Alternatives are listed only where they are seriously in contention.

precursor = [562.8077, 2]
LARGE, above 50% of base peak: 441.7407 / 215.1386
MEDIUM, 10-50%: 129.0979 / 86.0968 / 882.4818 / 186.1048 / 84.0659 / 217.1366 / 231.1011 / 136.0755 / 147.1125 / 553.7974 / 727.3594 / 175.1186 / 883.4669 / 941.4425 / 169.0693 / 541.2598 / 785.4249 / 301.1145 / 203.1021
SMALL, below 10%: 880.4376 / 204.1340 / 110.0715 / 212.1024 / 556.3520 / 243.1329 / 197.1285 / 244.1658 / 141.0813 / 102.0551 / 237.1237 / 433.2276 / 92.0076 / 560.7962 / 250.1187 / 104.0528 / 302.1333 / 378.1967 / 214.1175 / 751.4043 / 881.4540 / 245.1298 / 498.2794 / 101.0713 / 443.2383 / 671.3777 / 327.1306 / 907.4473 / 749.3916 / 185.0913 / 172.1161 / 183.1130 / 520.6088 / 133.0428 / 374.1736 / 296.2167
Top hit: ELPNDGRVPK - confident
Modified residues: none; Molecular formula: C48H81N15O16; Theoretical neutral mass: 1123.5986 Da; Share of listed intensity explained: 47%; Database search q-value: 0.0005
Fragment assignments:
y_8(2+)	441.74
a_2	215.14
imm. L/I	86.10
y_8	882.48
y_1	147.11
parent-H2O(2+)	553.80
y_7	785.42
PN internal	212.10
y_5	556.35
b_2	243.13
VP internal	197.13
y_2	244.17
a_1	102.06
y_8-NH3(2+)	433.23
b_8	881.45
y_9(2+)	498.28
y_6	671.38
PND internal	327.13

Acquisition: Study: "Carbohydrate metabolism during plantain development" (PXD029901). Species: Musa AAB Group. Recorded for this sample: material: fruit pulp; extract: phenol extraction, ammonium acetate precipitation, tryptic digest. The peptides come from proteins digested with trypsin. Recorded on Q Exactive.